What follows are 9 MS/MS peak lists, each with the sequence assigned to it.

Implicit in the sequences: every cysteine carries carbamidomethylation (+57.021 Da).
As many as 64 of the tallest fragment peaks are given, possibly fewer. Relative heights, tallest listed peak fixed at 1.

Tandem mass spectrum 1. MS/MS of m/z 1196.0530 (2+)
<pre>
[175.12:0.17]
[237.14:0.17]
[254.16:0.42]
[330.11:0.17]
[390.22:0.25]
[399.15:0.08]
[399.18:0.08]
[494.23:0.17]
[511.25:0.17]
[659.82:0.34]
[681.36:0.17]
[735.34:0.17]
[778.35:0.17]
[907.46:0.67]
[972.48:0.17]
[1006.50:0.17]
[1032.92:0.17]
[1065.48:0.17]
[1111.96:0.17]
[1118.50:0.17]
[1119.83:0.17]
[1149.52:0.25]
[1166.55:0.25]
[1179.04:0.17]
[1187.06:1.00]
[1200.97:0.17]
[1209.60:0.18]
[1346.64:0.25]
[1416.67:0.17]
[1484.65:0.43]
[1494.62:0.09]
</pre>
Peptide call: RPGAELGPEGSTGHSYNQYSQR
Est. probability: 90%
Theoretical neutral mass: 2390.0999 Da
Error: -3.6 ppm
Assignments:
237.14 b2-NH3+
254.16 b2+
390.22 y3+
494.23 b5-NH3+
681.36 b7+
778.35 y6-NH3+
907.46 b9+
1187.06 p-H2O++
1209.60 b13+
1346.64 b14+
1416.67 b15-NH3+
1484.65 y13+

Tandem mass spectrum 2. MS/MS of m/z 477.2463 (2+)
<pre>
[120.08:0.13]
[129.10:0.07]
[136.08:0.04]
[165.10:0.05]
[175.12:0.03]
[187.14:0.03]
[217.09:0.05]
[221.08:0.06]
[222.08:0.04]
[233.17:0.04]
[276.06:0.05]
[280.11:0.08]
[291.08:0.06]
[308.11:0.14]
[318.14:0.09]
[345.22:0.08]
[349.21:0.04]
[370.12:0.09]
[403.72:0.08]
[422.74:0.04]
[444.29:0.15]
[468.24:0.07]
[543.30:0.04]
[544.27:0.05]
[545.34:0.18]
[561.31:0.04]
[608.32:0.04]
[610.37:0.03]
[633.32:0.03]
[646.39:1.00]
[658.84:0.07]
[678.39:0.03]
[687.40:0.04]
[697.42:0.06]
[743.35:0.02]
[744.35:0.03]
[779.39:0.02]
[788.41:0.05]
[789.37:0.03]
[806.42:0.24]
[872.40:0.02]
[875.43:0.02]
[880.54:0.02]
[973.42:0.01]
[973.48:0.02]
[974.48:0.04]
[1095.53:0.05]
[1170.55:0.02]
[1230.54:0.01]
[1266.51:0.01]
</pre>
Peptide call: FCTTVAVR
Est. probability: 99%
Theoretical neutral mass: 952.4800 Da
Error: -2.1 ppm
Source protein: Lymphocyte antigen 6 family member K (LY6K, A0A4X1UTL0)
Protein positions: 55-62
Species: Sus scrofa
Assignments:
120.08 Imm-F
175.12 y1+
280.11 a2+
308.11 b2+
345.22 y3+
403.72 y7++
444.29 y4+
468.24 p-H2O++
545.34 y5+
646.39 y6+
779.39 b7+
788.41 y7-H2O+
806.42 y7+

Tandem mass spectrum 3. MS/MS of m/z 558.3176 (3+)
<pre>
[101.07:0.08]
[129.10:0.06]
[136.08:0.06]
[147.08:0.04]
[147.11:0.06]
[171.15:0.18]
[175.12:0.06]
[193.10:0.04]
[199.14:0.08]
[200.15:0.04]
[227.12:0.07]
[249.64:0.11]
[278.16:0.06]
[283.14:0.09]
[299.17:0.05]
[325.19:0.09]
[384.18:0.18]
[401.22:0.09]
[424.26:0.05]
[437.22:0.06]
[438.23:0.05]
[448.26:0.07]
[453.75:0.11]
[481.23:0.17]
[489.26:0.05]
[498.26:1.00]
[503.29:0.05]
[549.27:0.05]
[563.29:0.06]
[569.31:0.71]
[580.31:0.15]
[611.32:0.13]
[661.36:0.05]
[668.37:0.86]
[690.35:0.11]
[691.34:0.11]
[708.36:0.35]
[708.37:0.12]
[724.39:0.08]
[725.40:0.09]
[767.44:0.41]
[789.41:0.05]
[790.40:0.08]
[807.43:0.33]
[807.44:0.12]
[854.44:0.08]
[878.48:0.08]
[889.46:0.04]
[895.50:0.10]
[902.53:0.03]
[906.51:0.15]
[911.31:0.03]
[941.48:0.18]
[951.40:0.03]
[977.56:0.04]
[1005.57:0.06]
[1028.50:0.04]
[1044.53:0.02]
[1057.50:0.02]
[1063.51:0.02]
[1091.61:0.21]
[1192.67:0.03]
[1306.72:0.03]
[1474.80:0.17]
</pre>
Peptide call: VVPANTPVQVVAPPER
Est. probability: 99%
Theoretical neutral mass: 1671.9308 Da
Error: +0.1 ppm
Assignments:
101.07 Imm-Q
171.15 a2+
175.12 y1+
199.14 b2+
249.64 y4++
283.14 int. PAN
325.19 int. PVQ
384.18 y3-NH3+
401.22 y3+
424.26 int. PVQV
448.26 y8++
481.23 y4-NH3+
498.26 y4+
569.31 y5+
661.36 b7-H2O+
668.37 y6+
767.44 y7+
878.48 y8-NH3+
889.46 b9-NH3+
895.50 y8+
906.51 b9+
977.56 y9-NH3+
1005.57 b10+
1091.61 y10+
1192.67 y11+
1306.72 y12+
1474.80 y14+

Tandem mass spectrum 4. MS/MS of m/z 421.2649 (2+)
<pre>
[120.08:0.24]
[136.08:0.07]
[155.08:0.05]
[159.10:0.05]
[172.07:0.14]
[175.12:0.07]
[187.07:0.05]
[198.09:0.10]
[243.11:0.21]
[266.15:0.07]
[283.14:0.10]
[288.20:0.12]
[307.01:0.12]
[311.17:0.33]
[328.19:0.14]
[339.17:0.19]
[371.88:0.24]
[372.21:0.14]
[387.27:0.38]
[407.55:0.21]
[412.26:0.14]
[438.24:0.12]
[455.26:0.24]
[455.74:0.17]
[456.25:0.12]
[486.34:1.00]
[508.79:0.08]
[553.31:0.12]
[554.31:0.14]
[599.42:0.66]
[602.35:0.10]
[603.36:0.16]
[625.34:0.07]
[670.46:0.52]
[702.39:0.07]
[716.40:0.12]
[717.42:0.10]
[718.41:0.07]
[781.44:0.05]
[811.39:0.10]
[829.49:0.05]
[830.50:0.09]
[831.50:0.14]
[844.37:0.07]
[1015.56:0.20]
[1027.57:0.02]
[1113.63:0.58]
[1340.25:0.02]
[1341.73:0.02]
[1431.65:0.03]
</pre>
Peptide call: GNALVVLR
Est. probability: 99%
Theoretical neutral mass: 840.5181 Da
Error: -3.4 ppm
Assignments:
172.07 b2+
175.12 y1+
243.11 b3+
288.20 y2+
387.27 y3+
412.26 p-H2O++
438.24 b5-NH3+
455.26 b5+
486.34 y4+
599.42 y5+
670.46 y6+

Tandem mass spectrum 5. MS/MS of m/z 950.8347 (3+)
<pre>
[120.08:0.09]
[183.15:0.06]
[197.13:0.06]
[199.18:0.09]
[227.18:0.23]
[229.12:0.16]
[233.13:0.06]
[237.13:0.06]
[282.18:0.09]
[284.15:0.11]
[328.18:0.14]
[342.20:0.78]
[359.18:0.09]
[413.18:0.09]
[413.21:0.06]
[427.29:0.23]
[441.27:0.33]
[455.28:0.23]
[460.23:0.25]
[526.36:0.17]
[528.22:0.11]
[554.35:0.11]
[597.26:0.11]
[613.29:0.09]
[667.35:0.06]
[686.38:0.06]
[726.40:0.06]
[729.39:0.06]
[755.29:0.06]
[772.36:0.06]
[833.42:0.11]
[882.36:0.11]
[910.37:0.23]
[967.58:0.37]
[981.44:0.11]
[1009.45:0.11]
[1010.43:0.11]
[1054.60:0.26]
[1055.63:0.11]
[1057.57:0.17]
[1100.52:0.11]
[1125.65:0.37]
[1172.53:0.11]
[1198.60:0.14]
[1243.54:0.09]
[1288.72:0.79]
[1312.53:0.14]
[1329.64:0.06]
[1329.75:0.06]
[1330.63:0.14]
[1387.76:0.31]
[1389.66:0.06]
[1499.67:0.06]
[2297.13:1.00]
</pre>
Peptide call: ILDLVPWEDGSTHVYASPAILLPMGR
Est. probability: 90%
Theoretical neutral mass: 2849.4786 Da
Error: +1.3 ppm
Assignments:
199.18 a2+
227.18 b2+
282.18 int. PAI
328.18 int. DLV
342.20 b3+
413.18 int. PWE
427.29 a4+
441.27 int. LDLV
455.28 b4+
460.23 y4+
526.36 a5+
554.35 b5+
967.58 y9+
1054.60 y10+
1125.65 y11+
1198.60 y22++
1288.72 y12+
1387.76 y13+
2297.13 y21+

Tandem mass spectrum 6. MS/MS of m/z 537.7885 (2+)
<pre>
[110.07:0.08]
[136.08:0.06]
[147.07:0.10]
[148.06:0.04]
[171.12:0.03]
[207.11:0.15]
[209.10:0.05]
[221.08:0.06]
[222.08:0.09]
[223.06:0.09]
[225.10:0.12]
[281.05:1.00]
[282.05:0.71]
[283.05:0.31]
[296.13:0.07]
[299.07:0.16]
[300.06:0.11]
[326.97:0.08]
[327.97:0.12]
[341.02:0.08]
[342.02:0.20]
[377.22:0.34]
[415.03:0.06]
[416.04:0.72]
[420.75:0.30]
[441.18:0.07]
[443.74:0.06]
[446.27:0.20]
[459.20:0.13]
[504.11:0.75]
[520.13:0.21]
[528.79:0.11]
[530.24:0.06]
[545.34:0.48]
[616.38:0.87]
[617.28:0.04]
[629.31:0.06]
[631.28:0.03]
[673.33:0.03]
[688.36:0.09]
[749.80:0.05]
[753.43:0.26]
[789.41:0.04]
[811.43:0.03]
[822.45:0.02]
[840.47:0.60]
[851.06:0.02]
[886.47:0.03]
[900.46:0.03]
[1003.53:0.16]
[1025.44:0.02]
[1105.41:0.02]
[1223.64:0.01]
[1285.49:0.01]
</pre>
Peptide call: AYSHAVSLAR
Est. probability: 99%
Theoretical neutral mass: 1073.5618 Da
Error: +0.6 ppm
Source protein: Fc gamma binding protein (FCGBP, A0A8D1ZJ65)
Protein positions: 92-101
Species: Sus scrofa
Assignments:
110.07 Imm-H
136.08 Imm-Y
207.11 a2+
209.10 int. HA
225.10 int. SH
377.22 y7++
420.75 y8++
441.18 b4-H2O+
446.27 y4+
459.20 b4+
528.79 p-H2O++
530.24 b5+
545.34 y5+
616.38 y6+
629.31 b6+
753.43 y7+
822.45 y8-H2O+
840.47 y8+
900.46 b9+
1003.53 y9+

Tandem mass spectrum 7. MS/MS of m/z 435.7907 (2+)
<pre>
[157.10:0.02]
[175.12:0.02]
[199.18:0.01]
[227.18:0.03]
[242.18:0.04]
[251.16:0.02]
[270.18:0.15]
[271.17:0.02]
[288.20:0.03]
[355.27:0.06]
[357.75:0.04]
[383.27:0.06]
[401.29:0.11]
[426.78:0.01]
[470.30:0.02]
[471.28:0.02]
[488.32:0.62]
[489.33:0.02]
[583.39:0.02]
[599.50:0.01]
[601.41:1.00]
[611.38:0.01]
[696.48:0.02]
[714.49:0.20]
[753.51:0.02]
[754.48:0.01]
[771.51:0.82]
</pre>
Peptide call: VGILSLLR
Est. probability: 99%
Theoretical neutral mass: 869.5698 Da
Error: -3.4 ppm
Assignments:
157.10 b2+
175.12 y1+
199.18 int. IL-CO
227.18 int. IL
270.18 b3+
271.17 y2-NH3+
288.20 y2+
357.75 y6++
383.27 b4+
401.29 y3+
426.78 p-H2O++
470.30 b5+
488.32 y4+
583.39 b6+
601.41 y5+
696.48 y6-H2O+
714.49 y6+
753.51 y7-H2O+
754.48 y7-NH3+
771.51 y7+

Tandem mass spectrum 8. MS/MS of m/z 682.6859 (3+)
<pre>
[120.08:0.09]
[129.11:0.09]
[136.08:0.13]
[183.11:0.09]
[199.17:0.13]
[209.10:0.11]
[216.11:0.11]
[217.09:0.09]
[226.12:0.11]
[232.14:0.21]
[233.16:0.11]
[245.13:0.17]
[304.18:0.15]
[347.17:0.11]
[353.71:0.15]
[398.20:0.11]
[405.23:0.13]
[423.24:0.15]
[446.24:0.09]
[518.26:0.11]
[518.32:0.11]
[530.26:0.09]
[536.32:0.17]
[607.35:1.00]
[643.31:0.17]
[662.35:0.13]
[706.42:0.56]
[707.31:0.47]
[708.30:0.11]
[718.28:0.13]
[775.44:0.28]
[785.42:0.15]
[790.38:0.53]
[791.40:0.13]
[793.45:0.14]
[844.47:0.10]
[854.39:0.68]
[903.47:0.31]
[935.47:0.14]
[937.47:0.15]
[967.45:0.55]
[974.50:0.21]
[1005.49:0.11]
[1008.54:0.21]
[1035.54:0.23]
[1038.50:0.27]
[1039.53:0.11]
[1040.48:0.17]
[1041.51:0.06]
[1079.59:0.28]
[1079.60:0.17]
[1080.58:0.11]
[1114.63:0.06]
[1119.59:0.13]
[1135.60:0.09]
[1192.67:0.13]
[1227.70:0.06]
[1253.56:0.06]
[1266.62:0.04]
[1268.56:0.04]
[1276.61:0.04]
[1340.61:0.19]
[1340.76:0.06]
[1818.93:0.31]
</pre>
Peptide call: HAITIAVSSQALFNM[Oxidation]VDGR
Est. probability: 99%
Theoretical neutral mass: 2045.0364 Da
Error: -0.3 ppm
Assignments:
120.08 Imm-F
209.10 b2+
232.14 y2+
304.18 b6++
347.17 y3+
353.71 b7++
405.23 b4-H2O+
423.24 b4+
446.24 y4+
536.32 b5+
607.35 b6+
643.31 y6-CH4SO+
706.42 b7+
707.31 y6+
775.44 b8-H2O+
790.38 y7-CH4SO+
793.45 b8+
854.39 y7+
903.47 y8-CH4SO+
967.45 y8+
974.50 y9-CH4SO+
1008.54 b10+
1038.50 y9+
1079.59 b11+
1192.67 b12+
1340.61 y12+

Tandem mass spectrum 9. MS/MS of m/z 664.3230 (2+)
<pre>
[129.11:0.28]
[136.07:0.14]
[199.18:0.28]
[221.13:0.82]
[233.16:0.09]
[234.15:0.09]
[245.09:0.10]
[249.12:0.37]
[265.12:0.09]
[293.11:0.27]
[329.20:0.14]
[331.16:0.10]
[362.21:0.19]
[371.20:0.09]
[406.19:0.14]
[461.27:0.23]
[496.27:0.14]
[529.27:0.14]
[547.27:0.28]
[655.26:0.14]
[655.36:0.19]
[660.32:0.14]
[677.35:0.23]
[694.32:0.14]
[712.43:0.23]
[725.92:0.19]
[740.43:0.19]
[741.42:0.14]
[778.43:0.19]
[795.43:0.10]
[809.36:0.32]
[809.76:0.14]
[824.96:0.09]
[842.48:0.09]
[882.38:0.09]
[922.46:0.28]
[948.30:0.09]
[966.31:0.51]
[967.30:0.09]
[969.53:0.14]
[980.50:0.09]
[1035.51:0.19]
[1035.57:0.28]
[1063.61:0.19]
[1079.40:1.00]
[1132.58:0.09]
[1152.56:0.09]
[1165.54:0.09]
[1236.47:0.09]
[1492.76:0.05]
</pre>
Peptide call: YELLDFPTDSK
Est. probability: 99%
Theoretical neutral mass: 1326.6343 Da
Error: -2.2 ppm
Assignments:
136.07 Imm-Y
234.15 y2+
265.12 a2+
293.11 b2+
331.16 y3-H2O+
406.19 b3+
529.27 y5-H2O+
547.27 y5+
694.32 y6+
809.36 y7+
922.46 y8+

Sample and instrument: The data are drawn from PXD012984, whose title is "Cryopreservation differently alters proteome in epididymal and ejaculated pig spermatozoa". The sample under study is from Sus scrofa domesticus. Sample conditions: material: spermatozoa. The protein sample was treated with trypsin for digestion. The spectra were recorded on TripleTOF 5600.